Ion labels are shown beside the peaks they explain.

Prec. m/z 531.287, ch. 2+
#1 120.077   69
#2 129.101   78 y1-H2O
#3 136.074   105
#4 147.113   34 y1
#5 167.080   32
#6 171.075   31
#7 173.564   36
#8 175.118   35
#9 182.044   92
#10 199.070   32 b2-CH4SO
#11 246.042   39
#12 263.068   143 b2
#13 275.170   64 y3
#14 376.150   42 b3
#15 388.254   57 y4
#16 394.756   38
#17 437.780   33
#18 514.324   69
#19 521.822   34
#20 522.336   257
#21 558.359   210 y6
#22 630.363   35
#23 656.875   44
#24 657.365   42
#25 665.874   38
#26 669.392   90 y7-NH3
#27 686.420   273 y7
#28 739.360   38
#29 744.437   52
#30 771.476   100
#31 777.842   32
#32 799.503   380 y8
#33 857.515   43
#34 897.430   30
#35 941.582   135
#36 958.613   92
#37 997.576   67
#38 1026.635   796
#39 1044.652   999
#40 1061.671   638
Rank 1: DM(ox)LQGIIGAK
Confidence: 99%
Chemical formula: C45H80N12O15S
Explained intensity: 26%
Bonds covered: 6 of 9
Protein: Stomatin (STOM, P27105)
Organism: Homo sapiens
Measured neutral mass: 1060.559 Da
Termini: one end was not made by the enzyme

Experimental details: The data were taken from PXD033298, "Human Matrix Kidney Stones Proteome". organism=Homo sapiens. Recorded for this sample: material: kidney matrix stone; clinical group: nephrolithiasis; extract: guanidine HCl/EDTA protein extract, tryptic digest. The protease used was trypsin. Note that the instrument was Orbitrap Fusion.